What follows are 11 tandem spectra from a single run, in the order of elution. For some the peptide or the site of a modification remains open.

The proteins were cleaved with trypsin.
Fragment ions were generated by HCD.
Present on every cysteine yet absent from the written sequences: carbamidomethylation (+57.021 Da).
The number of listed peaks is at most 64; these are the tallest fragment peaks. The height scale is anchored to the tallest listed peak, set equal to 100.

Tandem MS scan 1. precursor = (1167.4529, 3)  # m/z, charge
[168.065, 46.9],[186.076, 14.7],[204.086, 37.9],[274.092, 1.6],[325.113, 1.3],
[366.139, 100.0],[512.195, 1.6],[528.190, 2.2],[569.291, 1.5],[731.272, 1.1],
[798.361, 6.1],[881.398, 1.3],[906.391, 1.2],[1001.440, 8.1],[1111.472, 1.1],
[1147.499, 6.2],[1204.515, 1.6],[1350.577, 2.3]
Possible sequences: not identified

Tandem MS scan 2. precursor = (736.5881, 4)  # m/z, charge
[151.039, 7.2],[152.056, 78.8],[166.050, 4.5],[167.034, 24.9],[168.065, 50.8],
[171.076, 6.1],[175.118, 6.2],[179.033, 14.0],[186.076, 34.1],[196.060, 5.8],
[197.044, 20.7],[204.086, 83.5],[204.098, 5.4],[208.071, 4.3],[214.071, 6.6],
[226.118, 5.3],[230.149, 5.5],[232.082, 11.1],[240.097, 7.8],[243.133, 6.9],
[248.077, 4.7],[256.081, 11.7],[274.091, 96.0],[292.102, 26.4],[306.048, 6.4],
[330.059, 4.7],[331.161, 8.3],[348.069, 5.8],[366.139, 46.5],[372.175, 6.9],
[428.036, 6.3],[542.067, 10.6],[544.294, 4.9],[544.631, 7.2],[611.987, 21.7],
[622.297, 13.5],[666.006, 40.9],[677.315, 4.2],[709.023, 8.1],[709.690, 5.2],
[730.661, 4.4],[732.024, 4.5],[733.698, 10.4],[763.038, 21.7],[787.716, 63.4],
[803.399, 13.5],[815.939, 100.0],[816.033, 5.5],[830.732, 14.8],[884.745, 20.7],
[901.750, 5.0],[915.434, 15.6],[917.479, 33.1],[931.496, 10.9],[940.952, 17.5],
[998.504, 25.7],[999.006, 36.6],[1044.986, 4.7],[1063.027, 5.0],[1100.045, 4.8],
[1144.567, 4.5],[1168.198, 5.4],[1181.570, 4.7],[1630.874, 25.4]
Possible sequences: not identified

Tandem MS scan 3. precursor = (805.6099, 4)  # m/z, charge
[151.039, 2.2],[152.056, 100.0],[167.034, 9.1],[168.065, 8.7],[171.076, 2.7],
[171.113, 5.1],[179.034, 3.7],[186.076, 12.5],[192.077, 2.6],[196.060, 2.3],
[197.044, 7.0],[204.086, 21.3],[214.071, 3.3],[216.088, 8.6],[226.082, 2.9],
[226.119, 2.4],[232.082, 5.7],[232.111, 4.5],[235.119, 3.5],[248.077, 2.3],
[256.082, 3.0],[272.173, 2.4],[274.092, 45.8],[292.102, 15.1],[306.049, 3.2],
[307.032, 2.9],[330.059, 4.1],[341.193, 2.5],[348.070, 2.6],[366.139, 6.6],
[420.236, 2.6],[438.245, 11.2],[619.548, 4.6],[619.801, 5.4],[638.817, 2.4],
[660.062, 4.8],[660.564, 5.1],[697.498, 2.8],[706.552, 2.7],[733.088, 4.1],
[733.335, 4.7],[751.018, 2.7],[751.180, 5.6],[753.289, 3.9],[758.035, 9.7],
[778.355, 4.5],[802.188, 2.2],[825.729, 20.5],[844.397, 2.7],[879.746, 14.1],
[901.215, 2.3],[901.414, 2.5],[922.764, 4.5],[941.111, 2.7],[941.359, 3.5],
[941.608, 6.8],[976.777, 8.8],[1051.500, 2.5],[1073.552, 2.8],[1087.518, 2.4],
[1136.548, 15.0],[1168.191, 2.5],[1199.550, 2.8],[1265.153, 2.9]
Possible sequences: unidentified

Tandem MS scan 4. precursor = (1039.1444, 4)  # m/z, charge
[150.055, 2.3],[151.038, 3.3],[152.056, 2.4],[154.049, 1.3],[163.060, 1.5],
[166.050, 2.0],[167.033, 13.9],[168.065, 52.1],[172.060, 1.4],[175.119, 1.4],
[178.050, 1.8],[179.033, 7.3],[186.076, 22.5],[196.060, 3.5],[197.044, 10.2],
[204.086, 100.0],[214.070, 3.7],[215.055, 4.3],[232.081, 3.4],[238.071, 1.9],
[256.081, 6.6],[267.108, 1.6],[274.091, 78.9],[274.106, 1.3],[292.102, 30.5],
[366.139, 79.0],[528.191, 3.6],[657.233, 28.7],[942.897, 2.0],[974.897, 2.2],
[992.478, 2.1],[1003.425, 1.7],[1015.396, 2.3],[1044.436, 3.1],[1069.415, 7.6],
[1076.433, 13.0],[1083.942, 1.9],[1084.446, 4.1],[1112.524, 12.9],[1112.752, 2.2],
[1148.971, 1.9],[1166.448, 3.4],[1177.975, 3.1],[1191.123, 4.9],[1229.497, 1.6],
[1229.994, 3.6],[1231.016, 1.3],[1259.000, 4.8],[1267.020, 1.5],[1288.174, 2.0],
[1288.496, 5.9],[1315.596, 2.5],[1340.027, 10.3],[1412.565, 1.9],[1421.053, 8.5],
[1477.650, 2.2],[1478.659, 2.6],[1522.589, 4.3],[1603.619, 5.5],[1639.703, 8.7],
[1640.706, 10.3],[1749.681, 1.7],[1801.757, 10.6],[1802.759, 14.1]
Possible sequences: no confident match

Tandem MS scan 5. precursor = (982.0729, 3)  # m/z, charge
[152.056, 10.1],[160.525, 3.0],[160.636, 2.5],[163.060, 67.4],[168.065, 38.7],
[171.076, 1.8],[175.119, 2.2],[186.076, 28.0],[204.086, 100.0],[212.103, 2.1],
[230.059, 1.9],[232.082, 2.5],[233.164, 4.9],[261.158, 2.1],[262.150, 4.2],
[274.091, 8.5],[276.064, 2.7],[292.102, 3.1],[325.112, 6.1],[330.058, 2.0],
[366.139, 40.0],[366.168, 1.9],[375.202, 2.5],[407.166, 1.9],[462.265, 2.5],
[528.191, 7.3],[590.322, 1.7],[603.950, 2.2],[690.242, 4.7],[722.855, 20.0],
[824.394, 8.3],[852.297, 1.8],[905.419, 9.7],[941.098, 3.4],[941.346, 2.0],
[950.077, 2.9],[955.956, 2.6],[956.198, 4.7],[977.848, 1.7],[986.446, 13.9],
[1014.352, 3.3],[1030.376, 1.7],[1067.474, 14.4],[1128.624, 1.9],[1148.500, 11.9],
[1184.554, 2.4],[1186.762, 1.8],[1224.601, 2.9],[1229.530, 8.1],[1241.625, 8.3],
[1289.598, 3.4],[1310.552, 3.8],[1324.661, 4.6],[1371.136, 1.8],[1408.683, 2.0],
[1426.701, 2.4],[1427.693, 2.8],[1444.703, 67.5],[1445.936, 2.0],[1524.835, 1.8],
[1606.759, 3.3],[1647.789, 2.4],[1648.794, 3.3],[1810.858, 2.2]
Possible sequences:
#1 FINYNQTVSR plus an N-glycan near 1703 Da; its composition is open	90%
Ions assigned: oxonium HexNAc-2H2O = 168.065, y1 = 175.119, oxonium HexNAc-H2O = 186.076, oxonium HexNAc = 204.086, a2 = 233.164, b2 = 261.158, y2 = 262.150, oxonium HexHexNAc = 366.139, b3 = 375.202, y4 = 462.265, oxonium Hex2HexNAc = 528.191, y5 = 590.322, Y3+++ = 603.950, Y1++ = 722.855, Y2++ = 824.394, Y3++ = 905.419, Y4++ = 986.446, Y5++ = 1067.474, Y0 = 1241.625, Y1 = 1444.703, Y2 = 1647.789, Y2 13C = 1648.794

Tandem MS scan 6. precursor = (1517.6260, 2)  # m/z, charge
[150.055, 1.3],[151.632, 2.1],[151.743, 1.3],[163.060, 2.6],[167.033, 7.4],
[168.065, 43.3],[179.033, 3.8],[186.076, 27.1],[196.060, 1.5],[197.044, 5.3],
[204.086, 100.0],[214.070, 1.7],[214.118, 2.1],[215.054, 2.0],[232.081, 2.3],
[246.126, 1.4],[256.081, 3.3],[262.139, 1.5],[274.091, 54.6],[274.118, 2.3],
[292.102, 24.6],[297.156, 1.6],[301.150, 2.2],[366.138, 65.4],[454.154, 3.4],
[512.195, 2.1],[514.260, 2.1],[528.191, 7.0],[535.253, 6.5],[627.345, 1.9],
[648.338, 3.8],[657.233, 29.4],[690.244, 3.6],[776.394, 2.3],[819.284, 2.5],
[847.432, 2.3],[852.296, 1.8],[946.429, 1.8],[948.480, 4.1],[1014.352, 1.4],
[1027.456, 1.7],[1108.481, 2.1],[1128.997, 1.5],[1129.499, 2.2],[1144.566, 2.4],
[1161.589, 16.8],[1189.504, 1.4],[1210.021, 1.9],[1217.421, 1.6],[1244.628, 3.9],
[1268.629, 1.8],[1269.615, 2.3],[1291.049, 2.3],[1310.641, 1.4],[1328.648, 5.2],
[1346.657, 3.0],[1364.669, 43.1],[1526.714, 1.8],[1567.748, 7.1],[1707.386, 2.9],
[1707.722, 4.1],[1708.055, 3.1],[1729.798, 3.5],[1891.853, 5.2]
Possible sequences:
#1 NVTAQICIDK carrying about 1873 Da of N-glycan of unsettled composition	90%
Ions assigned: oxonium HexNAc-2H2O = 168.065, oxonium HexNAc-H2O = 186.076, oxonium HexNAc = 204.086, b2 = 214.118, y2 = 262.139, oxonium NeuAc-H2O = 274.091, oxonium NeuAc = 292.102, b3-H2O = 297.156, TAQ internal = 301.150, oxonium HexHexNAc = 366.138, b5 = 514.260, oxonium Hex2HexNAc = 528.191, y4 = 535.253, b6 = 627.345, y5 = 648.338, oxonium HexHexNAcNeuAc = 657.233, y6 = 776.394, y7 = 847.432, Y4++ = 946.429, y8 = 948.480, Y5++ = 1027.456, Y0 = 1161.589, Y1 = 1364.669, Y2 = 1567.748, Y3 = 1729.798, Y4 = 1891.853

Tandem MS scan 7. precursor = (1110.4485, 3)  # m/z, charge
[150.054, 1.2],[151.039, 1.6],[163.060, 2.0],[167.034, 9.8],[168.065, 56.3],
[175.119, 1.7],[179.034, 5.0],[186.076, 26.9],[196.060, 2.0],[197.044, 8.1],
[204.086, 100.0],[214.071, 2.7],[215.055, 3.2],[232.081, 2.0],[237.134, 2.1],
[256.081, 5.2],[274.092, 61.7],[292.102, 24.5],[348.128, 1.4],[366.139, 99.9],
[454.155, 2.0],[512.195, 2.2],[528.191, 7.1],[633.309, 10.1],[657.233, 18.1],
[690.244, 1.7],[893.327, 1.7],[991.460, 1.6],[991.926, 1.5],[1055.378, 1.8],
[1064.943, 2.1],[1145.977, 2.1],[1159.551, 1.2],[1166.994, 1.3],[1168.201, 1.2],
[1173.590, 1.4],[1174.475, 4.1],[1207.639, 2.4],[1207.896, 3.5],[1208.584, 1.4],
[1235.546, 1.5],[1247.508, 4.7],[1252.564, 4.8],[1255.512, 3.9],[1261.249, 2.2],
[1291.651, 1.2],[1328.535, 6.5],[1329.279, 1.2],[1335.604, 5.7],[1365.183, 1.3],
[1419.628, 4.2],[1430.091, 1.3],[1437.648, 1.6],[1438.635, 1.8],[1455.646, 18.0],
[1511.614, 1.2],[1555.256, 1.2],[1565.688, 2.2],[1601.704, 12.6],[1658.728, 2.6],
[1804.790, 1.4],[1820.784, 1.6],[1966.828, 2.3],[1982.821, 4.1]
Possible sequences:
#1 NFTAADWGQSR carrying about 2077 Da of N-glycan of unsettled composition	90%
Ions assigned: oxonium HexNAc-2H2O = 168.065, y1 = 175.119, oxonium HexNAc-H2O = 186.076, oxonium HexNAc = 204.086, oxonium HexHexNAc = 366.139, oxonium HexHexNAcFuc = 512.195, oxonium Hex2HexNAc = 528.191, y5 = 633.309, y9 = 991.460, Y4++ = 991.926, Y0 = 1252.564, Y1 = 1455.646, Y1+Fuc = 1601.704, Y2 = 1658.728, Y2+Fuc = 1804.790, Y3 = 1820.784, Y4 = 1982.821

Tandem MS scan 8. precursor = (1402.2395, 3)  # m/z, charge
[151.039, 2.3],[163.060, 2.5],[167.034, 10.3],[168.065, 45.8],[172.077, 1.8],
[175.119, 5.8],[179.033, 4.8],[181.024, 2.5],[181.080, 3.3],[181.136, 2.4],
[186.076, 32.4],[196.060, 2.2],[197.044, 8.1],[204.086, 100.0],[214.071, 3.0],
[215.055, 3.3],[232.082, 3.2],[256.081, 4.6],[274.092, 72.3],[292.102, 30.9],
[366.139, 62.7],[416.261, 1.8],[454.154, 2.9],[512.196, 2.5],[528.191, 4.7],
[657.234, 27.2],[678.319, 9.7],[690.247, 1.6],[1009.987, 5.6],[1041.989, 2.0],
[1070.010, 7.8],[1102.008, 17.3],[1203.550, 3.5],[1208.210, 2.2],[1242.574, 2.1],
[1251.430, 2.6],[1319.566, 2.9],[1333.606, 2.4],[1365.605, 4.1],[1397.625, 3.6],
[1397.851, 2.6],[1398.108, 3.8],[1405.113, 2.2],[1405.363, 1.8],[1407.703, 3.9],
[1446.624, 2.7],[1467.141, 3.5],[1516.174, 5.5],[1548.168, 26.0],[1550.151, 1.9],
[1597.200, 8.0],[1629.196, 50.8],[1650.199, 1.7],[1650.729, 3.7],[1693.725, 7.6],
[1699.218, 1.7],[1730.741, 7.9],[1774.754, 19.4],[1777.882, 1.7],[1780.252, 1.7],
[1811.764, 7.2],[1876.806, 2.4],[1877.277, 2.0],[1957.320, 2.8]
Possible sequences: none found

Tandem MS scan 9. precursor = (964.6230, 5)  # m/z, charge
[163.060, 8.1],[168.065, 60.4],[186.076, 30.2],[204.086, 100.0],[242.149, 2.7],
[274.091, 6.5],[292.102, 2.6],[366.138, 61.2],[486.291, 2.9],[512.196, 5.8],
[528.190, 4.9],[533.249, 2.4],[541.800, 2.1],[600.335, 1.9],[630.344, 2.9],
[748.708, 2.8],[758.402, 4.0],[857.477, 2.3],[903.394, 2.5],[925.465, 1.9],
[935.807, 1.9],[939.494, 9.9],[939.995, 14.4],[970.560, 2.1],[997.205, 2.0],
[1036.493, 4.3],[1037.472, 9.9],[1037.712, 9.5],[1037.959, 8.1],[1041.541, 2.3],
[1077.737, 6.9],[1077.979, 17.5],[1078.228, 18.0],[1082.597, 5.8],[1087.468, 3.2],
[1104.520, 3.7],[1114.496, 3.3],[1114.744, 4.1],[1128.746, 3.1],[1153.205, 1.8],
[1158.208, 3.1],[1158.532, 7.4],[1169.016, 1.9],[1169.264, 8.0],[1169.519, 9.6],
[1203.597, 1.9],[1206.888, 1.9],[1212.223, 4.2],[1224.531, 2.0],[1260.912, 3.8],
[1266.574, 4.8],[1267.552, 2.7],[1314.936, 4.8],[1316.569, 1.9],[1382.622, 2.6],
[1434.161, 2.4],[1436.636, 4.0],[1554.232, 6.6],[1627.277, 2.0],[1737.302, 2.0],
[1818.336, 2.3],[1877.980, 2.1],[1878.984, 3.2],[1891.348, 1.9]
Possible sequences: no confident match

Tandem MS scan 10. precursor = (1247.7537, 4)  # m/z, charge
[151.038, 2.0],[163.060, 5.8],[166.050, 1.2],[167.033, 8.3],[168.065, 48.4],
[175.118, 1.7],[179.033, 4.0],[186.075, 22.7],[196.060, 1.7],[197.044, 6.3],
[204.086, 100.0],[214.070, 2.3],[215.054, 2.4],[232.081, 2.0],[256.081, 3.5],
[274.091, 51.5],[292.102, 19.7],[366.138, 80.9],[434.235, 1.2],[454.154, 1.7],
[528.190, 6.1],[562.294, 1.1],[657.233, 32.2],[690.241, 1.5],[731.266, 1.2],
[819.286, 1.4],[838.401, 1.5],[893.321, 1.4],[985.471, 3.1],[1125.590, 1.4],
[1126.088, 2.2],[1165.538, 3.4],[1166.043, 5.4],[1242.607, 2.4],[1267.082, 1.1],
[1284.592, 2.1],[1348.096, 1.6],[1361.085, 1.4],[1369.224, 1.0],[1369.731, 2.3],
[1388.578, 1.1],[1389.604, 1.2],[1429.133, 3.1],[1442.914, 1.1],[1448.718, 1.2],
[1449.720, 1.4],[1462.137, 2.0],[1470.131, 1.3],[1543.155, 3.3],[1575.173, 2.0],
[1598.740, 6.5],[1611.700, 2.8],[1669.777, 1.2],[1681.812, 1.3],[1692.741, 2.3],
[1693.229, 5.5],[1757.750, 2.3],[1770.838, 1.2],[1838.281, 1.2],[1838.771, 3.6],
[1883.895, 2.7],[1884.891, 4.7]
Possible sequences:
#1 EN[+2861.0001]LTAPGSDSAVFFEQGTTR	90%
Elemental formula: C200H315N33O113
Share of listed intensity explained: 82%
Bond coverage: 10 of 19
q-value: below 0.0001
Ions assigned: oxonium HexNAc-2H2O = 168.065, y1 = 175.118, oxonium HexNAc-H2O = 186.075, oxonium HexNAc = 204.086, oxonium NeuAc-H2O = 274.091, oxonium NeuAc = 292.102, oxonium HexHexNAc = 366.138, y4 = 434.235, oxonium Hex2HexNAc = 528.190, y5 = 562.294, oxonium HexHexNAcNeuAc = 657.233, y7 = 838.401, y8 = 985.471, Y1++ = 1165.538, Y1++ 13C = 1166.043, y11 = 1242.607, Y2++ = 1267.082, Y3++ = 1348.096, Y4++ = 1429.133, y15 = 1598.740, y16 = 1669.777, y17 = 1770.838, y18 = 1883.895, y18 13C = 1884.891

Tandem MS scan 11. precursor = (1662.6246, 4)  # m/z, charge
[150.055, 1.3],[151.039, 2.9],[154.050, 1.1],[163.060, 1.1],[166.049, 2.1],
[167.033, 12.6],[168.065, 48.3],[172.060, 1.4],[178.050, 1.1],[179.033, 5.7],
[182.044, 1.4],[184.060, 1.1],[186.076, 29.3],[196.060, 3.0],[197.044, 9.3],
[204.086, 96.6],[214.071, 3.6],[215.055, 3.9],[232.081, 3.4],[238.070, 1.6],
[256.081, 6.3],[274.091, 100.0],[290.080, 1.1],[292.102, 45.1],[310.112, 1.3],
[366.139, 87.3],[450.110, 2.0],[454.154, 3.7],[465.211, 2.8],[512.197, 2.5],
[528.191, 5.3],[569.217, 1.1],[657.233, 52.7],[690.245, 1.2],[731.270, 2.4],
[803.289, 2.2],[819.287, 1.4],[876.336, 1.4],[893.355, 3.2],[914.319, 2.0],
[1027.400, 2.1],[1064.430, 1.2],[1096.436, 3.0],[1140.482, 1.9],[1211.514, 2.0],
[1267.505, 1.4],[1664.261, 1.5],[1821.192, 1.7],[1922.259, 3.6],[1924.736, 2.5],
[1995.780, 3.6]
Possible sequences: none found